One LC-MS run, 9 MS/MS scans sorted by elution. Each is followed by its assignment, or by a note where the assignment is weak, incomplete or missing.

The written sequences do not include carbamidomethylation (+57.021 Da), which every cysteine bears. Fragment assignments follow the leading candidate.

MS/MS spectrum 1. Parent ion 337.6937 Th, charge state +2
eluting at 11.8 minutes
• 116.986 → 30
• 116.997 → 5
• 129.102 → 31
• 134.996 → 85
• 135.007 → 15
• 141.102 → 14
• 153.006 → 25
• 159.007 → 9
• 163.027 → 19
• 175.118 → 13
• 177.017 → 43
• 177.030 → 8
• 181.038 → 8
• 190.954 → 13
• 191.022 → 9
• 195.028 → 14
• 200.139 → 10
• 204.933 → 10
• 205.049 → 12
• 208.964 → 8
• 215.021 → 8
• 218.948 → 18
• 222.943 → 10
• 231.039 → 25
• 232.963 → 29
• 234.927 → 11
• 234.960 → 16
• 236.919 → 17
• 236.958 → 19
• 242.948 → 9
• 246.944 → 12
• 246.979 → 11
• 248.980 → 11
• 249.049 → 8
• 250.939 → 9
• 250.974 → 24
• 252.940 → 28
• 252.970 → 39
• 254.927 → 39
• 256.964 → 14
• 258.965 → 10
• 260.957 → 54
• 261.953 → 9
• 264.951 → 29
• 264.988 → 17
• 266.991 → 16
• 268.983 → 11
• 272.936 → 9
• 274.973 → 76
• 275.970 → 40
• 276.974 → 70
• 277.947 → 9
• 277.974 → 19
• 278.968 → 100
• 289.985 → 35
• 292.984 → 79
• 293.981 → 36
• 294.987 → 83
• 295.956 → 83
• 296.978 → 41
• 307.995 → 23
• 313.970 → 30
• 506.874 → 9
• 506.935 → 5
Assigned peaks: -
Best hit: none found

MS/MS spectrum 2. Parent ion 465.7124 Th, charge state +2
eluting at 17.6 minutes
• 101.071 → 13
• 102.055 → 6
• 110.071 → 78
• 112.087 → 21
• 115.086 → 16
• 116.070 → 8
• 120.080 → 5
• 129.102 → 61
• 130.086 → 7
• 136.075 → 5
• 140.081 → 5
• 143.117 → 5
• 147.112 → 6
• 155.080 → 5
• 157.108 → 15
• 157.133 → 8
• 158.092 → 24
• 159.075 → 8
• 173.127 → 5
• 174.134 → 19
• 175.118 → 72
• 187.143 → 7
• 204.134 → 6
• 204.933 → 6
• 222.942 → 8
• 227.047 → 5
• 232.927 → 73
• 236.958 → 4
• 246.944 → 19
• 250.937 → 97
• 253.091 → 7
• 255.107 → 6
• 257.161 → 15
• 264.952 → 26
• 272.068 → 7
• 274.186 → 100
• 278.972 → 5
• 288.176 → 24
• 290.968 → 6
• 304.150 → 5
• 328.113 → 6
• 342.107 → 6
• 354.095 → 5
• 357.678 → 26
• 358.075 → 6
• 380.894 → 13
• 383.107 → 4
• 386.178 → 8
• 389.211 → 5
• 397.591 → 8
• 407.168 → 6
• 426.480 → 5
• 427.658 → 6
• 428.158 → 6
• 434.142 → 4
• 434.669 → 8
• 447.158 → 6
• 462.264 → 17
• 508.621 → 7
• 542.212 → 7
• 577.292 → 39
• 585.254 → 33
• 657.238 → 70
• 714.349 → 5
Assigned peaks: 175.118 = y1+; 274.186 = y2+; 389.211 = y3+; 542.212 = b4+; 657.238 = b5+; 157.108 = y1-H2O+; 158.092 = y1-NH3+; 257.161 = y2-NH3+; 272.068 = b2-NH3+; 101.071 = imm(Q); 112.087 = imm(R-NH3)
Best hit: CQN(-17.03)RDVR
Chance of being right: 25%
Close rivals: CQ(-17.03)NRDVR (prob. 20%)
The doubt is over which residue is modified.

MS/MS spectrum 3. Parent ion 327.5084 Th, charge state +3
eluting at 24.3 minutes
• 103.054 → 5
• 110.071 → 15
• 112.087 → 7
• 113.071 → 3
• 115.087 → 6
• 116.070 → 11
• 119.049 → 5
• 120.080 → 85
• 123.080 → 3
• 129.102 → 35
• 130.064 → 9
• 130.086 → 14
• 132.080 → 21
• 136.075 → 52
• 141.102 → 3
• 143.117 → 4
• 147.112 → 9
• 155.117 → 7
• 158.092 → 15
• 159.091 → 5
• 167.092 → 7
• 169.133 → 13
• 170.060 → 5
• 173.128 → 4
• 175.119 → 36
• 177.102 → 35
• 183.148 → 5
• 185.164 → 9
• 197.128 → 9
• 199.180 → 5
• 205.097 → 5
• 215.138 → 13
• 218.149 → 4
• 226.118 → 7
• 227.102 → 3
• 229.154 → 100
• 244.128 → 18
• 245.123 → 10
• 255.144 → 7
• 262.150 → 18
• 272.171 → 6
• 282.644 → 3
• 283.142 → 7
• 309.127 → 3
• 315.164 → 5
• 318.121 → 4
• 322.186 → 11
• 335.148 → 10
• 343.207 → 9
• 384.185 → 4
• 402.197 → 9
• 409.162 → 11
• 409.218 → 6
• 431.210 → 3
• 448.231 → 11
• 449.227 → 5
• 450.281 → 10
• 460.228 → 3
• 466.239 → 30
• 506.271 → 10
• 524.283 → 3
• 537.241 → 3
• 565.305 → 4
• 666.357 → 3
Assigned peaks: 175.119 = y1+; 262.150 = y2+; 409.218 = y3+; 466.239 = y4+; 244.128 = b2+; 402.197 = b4+; 158.092 = y1-NH3+; 245.123 = y2-NH3+; 448.231 = y4-H2O+; 226.118 = b2-H2O+; 227.102 = b2-NH3+; 384.185 = b4-H2O+; 112.087 = imm(R-NH3); 120.080 = imm(F)
Best hit: KDSAIGFSR
Chance of being right: 98%
Close rivals: none close

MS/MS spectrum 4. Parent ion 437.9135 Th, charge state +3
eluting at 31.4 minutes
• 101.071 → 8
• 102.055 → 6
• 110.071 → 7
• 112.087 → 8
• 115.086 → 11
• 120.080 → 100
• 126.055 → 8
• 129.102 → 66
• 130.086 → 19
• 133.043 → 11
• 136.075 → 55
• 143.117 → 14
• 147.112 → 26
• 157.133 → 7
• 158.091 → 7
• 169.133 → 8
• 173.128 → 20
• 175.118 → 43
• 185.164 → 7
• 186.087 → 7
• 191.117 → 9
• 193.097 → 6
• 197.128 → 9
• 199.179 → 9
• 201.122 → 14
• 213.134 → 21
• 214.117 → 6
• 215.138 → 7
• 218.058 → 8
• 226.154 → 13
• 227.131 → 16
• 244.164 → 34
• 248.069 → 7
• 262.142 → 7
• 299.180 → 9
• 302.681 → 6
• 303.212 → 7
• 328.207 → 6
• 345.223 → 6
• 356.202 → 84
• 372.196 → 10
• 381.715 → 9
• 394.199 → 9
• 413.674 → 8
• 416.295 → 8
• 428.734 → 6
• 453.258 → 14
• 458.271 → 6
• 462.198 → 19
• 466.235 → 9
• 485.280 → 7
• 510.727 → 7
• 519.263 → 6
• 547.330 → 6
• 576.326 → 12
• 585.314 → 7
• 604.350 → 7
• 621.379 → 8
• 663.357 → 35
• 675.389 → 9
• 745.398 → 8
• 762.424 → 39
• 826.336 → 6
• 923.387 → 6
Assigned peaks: 175.118 = y1+; 303.212 = y2+; 416.295 = y3+; 576.326 = y4+; 663.357 = y5+; 762.424 = y6+; 381.715 = y6++; 299.180 = b2+; 356.202 = b3+; 453.258 = b4+; 227.131 = b4++; 158.091 = y1-NH3+; 745.398 = y6-NH3+; 115.086 = a1+; 328.207 = a3+; 112.087 = imm(R-NH3); 133.043 = imm(C(cam))
Best hit: (+43.01)-VRGPPVSCIKR
Chance of being right: 90%
Close rivals: none close

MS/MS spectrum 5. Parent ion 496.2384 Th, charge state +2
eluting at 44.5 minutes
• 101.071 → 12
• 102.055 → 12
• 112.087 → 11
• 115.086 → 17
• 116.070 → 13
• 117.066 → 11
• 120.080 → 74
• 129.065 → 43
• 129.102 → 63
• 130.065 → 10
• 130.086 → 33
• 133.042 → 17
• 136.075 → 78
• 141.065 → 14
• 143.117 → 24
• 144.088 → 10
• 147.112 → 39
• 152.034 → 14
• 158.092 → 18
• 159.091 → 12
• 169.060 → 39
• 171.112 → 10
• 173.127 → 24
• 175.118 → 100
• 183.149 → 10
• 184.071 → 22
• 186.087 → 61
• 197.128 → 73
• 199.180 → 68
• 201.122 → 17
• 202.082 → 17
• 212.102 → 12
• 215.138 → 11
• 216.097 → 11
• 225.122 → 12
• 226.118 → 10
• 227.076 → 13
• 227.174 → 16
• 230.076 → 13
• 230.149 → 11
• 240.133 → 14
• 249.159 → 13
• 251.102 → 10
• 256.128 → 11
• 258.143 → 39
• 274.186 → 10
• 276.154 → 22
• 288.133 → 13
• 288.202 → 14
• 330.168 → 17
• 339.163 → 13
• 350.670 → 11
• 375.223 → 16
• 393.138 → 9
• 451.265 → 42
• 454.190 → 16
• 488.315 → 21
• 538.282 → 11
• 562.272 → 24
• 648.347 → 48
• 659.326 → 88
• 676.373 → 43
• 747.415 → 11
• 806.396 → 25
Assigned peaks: 147.112 = y1+; 276.154 = y2+; 375.223 = y3+; 538.282 = y4+; 339.163 = b3+; 454.190 = b4+; 129.102 = y1-H2O+; 130.086 = y1-NH3+; 258.143 = y2-H2O+; 225.122 = b2-NH3+; 101.071 = a1+; 102.055 = imm(E); 136.075 = imm(Y)
Best hit: QIN(-17.03)DYVEK
Chance of being right: 55%
Close rivals: Q(-17.03)INDYVEK (prob. 10%)
The doubt is over which residue is modified.

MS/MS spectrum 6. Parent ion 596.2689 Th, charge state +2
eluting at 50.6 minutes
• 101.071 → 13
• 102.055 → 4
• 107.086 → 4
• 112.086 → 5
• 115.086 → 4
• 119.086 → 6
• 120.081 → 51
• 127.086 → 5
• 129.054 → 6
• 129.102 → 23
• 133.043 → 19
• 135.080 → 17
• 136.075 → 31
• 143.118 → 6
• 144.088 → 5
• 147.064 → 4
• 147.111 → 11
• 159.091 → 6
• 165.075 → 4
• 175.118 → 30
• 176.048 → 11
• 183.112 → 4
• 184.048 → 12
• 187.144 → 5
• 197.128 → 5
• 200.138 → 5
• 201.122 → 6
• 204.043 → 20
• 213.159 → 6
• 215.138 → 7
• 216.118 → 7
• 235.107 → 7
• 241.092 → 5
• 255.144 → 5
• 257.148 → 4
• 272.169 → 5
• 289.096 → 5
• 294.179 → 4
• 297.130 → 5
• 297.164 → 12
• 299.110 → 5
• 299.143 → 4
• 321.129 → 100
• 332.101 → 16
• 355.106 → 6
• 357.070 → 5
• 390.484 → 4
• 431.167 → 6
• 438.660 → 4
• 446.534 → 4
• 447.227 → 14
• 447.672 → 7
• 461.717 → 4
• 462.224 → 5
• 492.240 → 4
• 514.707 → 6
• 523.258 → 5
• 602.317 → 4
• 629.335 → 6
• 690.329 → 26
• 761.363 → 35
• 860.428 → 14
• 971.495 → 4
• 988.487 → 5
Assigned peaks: 175.118 = y1+; 447.227 = y4+; 690.329 = y6+; 761.363 = y7+; 860.428 = y8+; 988.487 = y9+; 204.043 = b1+; 332.101 = b2+; 431.167 = b3+; 176.048 = a1+; 101.071 = imm(Q); 112.086 = imm(R-NH3); 133.043 = imm(C(cam)); 159.091 = imm(W)
Best hit: (+43.01)-CQVAGWGSQR
Chance of being right: 90%
Close rivals: none close

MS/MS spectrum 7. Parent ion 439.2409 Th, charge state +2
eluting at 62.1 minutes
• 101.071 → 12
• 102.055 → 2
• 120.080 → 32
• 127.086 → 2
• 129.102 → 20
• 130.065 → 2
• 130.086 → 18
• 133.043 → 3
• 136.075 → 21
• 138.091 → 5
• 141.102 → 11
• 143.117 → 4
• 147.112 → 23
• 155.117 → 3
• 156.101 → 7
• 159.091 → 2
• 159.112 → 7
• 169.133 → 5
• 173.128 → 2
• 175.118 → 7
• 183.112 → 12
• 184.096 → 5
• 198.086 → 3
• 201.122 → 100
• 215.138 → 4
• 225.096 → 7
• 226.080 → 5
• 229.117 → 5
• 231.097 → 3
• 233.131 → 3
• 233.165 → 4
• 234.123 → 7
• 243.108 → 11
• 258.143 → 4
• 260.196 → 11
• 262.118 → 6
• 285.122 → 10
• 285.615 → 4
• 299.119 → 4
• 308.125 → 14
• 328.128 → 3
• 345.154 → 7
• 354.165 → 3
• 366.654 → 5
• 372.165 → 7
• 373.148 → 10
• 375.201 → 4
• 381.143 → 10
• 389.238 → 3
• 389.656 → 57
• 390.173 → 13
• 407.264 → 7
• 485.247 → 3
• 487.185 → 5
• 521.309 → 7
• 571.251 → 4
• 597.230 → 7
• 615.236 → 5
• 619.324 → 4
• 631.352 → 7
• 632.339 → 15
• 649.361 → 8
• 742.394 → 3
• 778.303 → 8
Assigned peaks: 147.112 = y1+; 260.196 = y2+; 407.264 = y3+; 521.309 = y4+; 649.361 = y5+; 229.117 = b2+; 129.102 = y1-H2O+; 130.086 = y1-NH3+; 632.339 = y5-NH3+; 201.122 = a2+; 375.201 = internal NFL; 390.173 = internal QNF; 101.071 = imm(Q); 120.080 = imm(F)
Best hit: DLQNFLK
Chance of being right: 85%
Close rivals: none close

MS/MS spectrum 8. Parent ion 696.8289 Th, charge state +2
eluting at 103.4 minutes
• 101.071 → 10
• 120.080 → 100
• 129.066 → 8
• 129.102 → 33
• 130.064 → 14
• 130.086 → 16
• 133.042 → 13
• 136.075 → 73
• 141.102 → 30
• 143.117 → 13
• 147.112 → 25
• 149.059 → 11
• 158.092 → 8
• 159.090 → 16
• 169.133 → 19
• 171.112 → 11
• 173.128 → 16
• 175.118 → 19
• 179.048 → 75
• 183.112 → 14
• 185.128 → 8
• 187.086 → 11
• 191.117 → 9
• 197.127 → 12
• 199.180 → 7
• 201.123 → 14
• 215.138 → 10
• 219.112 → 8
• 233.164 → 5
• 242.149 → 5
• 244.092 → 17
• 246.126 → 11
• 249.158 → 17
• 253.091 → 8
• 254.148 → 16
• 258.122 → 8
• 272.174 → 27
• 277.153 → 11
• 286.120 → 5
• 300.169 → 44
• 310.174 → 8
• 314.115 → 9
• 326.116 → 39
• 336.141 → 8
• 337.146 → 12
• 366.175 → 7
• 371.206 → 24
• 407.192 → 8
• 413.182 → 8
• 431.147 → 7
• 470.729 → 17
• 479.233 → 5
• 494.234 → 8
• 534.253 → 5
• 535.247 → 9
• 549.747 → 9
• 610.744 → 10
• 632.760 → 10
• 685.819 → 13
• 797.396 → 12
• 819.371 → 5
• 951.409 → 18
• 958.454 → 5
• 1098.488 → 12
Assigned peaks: 253.091 = b2+; 366.175 = b3+; 494.234 = b4+; 1098.488 = b10+; 549.747 = b10++; 277.153 = y2-H2O+; 819.371 = b8-H2O+; 101.071 = imm(Q); 120.080 = imm(F); 136.075 = imm(Y)
Best hit: DHLQQGSANFIY
Chance of being right: 60%
Close rivals: none close

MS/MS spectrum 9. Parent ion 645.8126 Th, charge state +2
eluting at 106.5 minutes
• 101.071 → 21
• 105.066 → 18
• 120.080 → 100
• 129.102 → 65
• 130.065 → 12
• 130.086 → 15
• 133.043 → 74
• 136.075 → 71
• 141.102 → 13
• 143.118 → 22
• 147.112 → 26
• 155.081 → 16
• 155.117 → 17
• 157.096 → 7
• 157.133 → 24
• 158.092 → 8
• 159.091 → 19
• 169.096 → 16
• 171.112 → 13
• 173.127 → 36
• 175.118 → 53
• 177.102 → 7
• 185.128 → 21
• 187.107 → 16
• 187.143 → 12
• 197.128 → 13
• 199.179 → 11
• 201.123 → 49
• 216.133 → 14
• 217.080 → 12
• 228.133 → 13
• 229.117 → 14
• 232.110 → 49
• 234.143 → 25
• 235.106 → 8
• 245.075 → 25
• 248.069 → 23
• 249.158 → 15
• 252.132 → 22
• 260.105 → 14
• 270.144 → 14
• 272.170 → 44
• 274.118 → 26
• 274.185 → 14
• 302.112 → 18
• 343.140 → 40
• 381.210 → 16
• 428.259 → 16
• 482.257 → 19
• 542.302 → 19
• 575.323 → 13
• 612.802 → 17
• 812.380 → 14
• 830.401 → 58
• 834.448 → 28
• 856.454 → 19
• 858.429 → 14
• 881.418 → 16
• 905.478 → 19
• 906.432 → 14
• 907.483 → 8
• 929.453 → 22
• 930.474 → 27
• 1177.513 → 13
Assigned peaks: 175.118 = y1+; 274.185 = y2+; 858.429 = y7+; 248.069 = b2+; 812.380 = b7+; 158.092 = y1-NH3+; 343.140 = b3-H2O+; 133.043 = a1+
Best hit: CSIARHSGM(+15.99)VR picked at isotope +1
Chance of being right: 70%
Close rivals: none close

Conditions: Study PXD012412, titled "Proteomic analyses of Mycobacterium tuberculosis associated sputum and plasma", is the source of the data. Species listed for the study: Mycobacterium tuberculosis and Homo sapiens. Sample details: extract: FASP tryptic digest. Proteins were digested with trypsin. Run on Q Exactive, fragmented with HCD.